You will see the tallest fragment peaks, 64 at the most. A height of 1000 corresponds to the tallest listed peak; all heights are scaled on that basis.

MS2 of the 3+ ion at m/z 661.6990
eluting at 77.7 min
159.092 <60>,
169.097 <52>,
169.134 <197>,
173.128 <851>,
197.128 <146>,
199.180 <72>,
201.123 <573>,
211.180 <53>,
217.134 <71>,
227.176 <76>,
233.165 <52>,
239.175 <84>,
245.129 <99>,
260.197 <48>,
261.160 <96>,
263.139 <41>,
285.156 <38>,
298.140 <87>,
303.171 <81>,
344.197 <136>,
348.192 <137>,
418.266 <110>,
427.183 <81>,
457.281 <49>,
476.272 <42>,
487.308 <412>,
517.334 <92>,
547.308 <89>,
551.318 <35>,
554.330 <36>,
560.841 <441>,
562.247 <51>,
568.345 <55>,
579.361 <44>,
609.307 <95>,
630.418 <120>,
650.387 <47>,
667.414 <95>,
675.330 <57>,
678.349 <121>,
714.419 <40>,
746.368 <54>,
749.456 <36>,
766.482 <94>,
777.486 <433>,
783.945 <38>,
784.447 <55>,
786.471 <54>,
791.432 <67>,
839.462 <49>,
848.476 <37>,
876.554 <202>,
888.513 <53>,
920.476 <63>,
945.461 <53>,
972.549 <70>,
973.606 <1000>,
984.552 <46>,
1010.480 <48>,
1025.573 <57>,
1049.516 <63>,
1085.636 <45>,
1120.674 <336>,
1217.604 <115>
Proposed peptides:
#1 IGLVNAVVPAEELMATVEK | high
Modifications: none | Chemical formula: C88H151N21O28S | Precursor error: -0.3 ppm | Backbone bonds with an ion: 9 of 18 | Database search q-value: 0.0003 | Residues the ladder does not order: I1-A6, P9-A10, T16-K19
Peak annotations:
476.272 y4
547.308 y5
678.349 y6
791.432 y7
920.476 y8
1049.516 y9
1217.604 y11
609.307 y11^2+
568.345 b6
667.414 b7
766.482 b8
551.318 b6-NH3
650.387 b7-NH3
749.456 b8-NH3

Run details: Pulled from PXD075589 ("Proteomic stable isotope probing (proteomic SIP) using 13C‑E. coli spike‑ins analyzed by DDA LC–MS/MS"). Recorded for this sample: organism: mouse gut microbiome with Escherichia coli spike-in; material: feces peptides spiked with E. coli peptides; treatment: 13C-labeled E. coli peptide spike-in; dose: 2 atom% 13C. Protein cleavage by trypsin. MS2 spectra: HCD, acquired on Orbitrap Fusion.